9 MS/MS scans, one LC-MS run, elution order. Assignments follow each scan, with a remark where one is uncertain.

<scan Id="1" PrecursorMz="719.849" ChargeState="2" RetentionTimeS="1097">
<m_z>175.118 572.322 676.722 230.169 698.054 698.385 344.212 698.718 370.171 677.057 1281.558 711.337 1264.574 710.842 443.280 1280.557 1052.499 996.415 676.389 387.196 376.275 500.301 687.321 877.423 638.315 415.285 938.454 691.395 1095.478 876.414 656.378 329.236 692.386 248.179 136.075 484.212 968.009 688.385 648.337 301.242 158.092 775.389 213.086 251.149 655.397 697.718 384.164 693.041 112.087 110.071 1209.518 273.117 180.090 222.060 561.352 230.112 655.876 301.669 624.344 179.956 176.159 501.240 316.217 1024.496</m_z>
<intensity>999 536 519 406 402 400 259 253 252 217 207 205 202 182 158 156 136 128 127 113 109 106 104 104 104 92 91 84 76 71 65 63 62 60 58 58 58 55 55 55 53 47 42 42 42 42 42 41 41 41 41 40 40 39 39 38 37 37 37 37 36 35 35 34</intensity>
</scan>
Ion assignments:
| m/z | ion |
|---|---|
| 175.118 | y1 |
| 387.196 | y3 |
| 501.240 | y4 |
| 996.415 | y8 |
| 1095.478 | y9 |
| 344.212 | b1 |
| 443.280 | b2 |
| 500.301 | b3 |
| 775.389 | b5 |
| 938.454 | b6 |
| 1052.499 | b7 |
| 1264.574 | b9 |
| 158.092 | y1-NH3 |
| 273.117 | y2-NH3 |
| 370.171 | y3-NH3 |
| 484.212 | y4-NH3 |
| 316.217 | a1 |
| 415.285 | a2 |
| 1024.496 | a7 |
| 710.842 | parent-H2O++ |
| 711.337 | parent-NH3++ |
| 112.087 | imm(R-NH3) |
| 136.075 | imm(Y) |
| 230.169 | whole tag |
Proposed peptide: [TMT6plex]-NVGW[Dioxidation]GYNPDR
ID confidence: fairly high
Competing matches: none

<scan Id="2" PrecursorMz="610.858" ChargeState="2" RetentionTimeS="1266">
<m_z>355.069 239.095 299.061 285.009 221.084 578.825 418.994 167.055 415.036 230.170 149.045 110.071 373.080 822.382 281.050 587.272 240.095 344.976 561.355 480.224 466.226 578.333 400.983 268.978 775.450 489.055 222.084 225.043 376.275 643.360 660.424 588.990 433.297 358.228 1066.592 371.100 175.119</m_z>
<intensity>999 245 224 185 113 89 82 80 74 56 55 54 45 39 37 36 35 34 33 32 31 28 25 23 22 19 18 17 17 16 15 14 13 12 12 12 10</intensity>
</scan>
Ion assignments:
| m/z | ion |
|---|---|
| 376.275 | y1 |
| 358.228 | b1 |
| 643.360 | b4 |
| 230.170 | whole tag |
Proposed peptide: [TMT6plex]-QAVDAMK[TMT6plex]
ID confidence: low
Competing matches: none

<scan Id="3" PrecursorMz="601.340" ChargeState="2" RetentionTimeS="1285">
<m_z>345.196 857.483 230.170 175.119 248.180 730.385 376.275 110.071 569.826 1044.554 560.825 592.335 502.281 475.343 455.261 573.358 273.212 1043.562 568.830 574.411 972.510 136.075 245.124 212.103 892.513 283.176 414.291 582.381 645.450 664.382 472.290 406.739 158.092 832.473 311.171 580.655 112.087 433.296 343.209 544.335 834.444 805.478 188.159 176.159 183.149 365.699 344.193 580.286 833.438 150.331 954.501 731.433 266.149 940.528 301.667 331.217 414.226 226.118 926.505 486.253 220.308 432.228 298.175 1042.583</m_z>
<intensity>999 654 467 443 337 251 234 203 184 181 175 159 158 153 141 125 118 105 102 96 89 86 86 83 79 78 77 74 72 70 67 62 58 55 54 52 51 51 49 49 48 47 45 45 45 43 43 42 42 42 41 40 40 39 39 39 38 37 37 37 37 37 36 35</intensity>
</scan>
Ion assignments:
| m/z | ion |
|---|---|
| 175.119 | y1 |
| 472.290 | y4 |
| 857.483 | y8 |
| 345.196 | b1 |
| 432.228 | b2 |
| 730.385 | b5 |
| 940.528 | b7 |
| 158.092 | y1-NH3 |
| 245.124 | y2-NH3 |
| 455.261 | y4-NH3 |
| 592.335 | parent-H2O++ |
| 298.175 | internal PLS |
| 112.087 | imm(R-NH3) |
| 230.170 | whole tag |
Proposed peptide: [TMT6plex]-N[Deamidated]SGLQPLSR
ID confidence: fairly high
Competing matches: none

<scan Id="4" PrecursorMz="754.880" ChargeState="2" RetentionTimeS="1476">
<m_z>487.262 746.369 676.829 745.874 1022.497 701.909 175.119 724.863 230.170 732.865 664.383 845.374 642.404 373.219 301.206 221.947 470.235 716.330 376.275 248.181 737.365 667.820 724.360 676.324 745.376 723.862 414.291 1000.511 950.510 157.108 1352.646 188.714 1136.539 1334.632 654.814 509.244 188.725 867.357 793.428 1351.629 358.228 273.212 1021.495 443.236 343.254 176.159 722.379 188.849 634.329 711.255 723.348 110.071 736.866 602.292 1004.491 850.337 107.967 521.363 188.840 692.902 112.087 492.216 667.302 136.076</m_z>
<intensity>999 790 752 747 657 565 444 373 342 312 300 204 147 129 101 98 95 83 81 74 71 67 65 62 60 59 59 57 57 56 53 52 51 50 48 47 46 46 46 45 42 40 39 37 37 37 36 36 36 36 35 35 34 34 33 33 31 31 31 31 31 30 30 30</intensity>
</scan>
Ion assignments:
| m/z | ion |
|---|---|
| 175.119 | y1 |
| 373.219 | y3 |
| 487.262 | y4 |
| 602.292 | y5 |
| 716.330 | y6 |
| 845.374 | y7 |
| 301.206 | b1 |
| 414.291 | b2 |
| 664.383 | b4 |
| 793.428 | b5 |
| 1022.497 | b7 |
| 1136.539 | b8 |
| 1334.632 | b10 |
| 157.108 | y1-H2O |
| 470.235 | y4-NH3 |
| 1004.491 | b7-H2O |
| 273.212 | a1 |
| 745.874 | parent-H2O++ |
| 746.369 | parent-NH3++ |
| 112.087 | imm(R-NH3) |
| 230.170 | whole tag |
Proposed peptide: [TMT6plex]-ALLDENDNPTR plus a sodium ion in place of a proton (+21.982 Da), site not determined
ID confidence: fairly high
Competing matches: none

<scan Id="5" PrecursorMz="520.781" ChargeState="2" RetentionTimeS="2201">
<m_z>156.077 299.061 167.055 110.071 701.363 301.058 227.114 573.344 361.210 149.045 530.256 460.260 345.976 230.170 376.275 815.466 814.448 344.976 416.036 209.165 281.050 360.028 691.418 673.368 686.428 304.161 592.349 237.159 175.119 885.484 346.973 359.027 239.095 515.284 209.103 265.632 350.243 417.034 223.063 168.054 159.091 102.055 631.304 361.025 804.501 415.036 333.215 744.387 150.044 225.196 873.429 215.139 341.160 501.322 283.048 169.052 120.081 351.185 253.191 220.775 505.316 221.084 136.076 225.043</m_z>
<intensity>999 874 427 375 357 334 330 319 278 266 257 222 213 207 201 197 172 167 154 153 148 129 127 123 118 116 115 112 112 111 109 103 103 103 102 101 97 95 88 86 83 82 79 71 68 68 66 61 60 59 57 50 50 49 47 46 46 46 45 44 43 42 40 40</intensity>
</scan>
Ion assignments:
| m/z | ion |
|---|---|
| 156.077 | y1 |
| 227.114 | y2 |
| 361.210 | b1 |
| 515.284 | b3 |
| 701.363 | b4 |
| 814.448 | b5 |
| 885.484 | b6 |
| 209.103 | y2-H2O |
| 333.215 | a1 |
| 673.368 | a4 |
| 341.160 | internal PGW |
| 110.071 | imm(H) |
| 159.091 | imm(W) |
| 230.170 | whole tag |
Proposed peptide: [TMT6plex]-MPGWIAH
ID confidence: high
Competing matches: none

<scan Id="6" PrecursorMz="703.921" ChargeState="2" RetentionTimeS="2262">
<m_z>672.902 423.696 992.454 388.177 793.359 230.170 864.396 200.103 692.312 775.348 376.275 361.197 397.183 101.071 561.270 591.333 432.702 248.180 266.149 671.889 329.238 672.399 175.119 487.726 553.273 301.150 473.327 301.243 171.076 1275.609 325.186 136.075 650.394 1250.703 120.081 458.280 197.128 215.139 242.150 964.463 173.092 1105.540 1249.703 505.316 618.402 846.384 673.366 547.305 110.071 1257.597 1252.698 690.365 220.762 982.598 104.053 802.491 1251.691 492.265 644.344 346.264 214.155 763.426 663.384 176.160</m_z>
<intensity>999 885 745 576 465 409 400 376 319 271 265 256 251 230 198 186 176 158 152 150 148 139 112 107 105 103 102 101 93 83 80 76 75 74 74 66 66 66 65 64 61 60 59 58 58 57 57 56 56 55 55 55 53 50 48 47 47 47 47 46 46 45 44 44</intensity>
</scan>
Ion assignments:
| m/z | ion |
|---|---|
| 376.275 | y1 |
| 505.316 | y2 |
| 618.402 | y3 |
| 329.238 | b1 |
| 458.280 | b2 |
| 690.365 | b4 |
| 301.243 | a1 |
| 104.053 | imm(M) |
| 230.170 | whole tag |
Proposed peptide: [TMT6plex]-VEMTVIEK[TMT6plex]
ID confidence: medium
Competing matches: none

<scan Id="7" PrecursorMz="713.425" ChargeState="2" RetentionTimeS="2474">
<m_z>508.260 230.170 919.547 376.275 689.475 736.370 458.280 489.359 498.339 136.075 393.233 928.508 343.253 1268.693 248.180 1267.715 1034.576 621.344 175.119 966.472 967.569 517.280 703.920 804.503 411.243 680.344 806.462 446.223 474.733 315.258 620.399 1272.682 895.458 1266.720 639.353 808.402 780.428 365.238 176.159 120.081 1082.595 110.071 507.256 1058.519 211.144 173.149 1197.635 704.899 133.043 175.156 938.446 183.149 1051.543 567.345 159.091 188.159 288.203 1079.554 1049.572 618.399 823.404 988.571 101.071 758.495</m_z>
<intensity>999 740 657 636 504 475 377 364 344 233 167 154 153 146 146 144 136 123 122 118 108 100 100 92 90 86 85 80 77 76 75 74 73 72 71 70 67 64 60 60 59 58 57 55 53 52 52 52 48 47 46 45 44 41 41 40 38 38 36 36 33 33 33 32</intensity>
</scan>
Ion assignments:
| m/z | ion |
|---|---|
| 175.119 | y1 |
| 288.203 | y2 |
| 498.339 | y4 |
| 567.345 | b3 |
| 928.508 | b6 |
| 110.071 | imm(H) |
| 120.081 | imm(F) |
| 230.170 | whole tag |
Proposed peptide: [TMT6plex]-SHLVFDPLIR
ID confidence: very low
Competing matches: none

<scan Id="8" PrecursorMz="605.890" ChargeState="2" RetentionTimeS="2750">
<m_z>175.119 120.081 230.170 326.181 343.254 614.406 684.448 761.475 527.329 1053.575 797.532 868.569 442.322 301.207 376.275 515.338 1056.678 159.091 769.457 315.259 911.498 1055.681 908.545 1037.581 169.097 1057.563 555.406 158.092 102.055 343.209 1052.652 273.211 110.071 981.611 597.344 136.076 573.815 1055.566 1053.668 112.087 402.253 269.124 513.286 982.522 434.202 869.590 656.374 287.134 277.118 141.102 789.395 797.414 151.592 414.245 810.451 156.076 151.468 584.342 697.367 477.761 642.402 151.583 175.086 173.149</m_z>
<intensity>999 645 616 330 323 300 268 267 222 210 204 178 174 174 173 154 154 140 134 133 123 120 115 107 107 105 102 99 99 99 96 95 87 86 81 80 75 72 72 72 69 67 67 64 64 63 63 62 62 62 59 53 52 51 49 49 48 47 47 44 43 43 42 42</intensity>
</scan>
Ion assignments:
| m/z | ion |
|---|---|
| 175.119 | y1 |
| 343.209 | y3 |
| 414.245 | y4 |
| 527.329 | y5 |
| 656.374 | y6 |
| 769.457 | y7 |
| 343.254 | b1 |
| 442.322 | b2 |
| 555.406 | b3 |
| 684.448 | b4 |
| 797.532 | b5 |
| 868.569 | b6 |
| 158.092 | y1-NH3 |
| 326.181 | y3-NH3 |
| 315.259 | a1 |
| 102.055 | imm(E) |
| 112.087 | imm(R-NH3) |
| 230.170 | whole tag |
Proposed peptide: [TMT6plex]-LVLELAPAR
ID confidence: high
Competing matches: none

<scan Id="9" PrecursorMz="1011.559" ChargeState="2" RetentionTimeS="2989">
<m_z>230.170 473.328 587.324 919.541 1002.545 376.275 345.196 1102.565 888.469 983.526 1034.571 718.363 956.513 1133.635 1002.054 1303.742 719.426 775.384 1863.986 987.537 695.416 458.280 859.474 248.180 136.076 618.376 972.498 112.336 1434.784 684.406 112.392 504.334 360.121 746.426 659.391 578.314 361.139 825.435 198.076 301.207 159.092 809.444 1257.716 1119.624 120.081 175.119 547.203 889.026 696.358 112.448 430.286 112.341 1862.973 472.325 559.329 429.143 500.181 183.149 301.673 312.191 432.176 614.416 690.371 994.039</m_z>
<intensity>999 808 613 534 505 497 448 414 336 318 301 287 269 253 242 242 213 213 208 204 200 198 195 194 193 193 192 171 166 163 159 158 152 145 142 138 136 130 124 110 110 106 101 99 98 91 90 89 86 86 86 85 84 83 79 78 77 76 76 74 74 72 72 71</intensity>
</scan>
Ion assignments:
| m/z | ion |
|---|---|
| 376.275 | y1 |
| 504.334 | y2 |
| 618.376 | y3 |
| 719.426 | y4 |
| 919.541 | y6 |
| 1034.571 | y7 |
| 1133.635 | y8 |
| 1303.742 | y10 |
| 1434.784 | y11 |
| 345.196 | b1 |
| 458.280 | b2 |
| 587.324 | b3 |
| 718.363 | b4 |
| 775.384 | b5 |
| 888.469 | b6 |
| 987.537 | b7 |
| 1102.565 | b8 |
| 430.286 | a2 |
| 559.329 | a3 |
| 690.371 | a4 |
| 1002.054 | parent-H2O++ |
| 1002.545 | parent-NH3++ |
| 230.170 | whole tag |
Proposed peptide: [TMT6plex]-DLEMGIVDSLTNQK[TMT6plex] as its M+1 isotope
ID confidence: high
Competing matches: none

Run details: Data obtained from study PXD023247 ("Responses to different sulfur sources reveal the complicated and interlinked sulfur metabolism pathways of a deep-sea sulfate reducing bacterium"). The sample was prepared from Oceanidesulfovibrio marinus. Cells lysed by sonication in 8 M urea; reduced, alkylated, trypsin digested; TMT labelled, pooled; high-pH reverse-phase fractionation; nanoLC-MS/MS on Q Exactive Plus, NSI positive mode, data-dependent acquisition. Recorded for this sample: run type: fraction series; strain: CS1; material: cells. Proteins were cut into peptides with trypsin. Acquisition: HCD on Q Exactive Plus.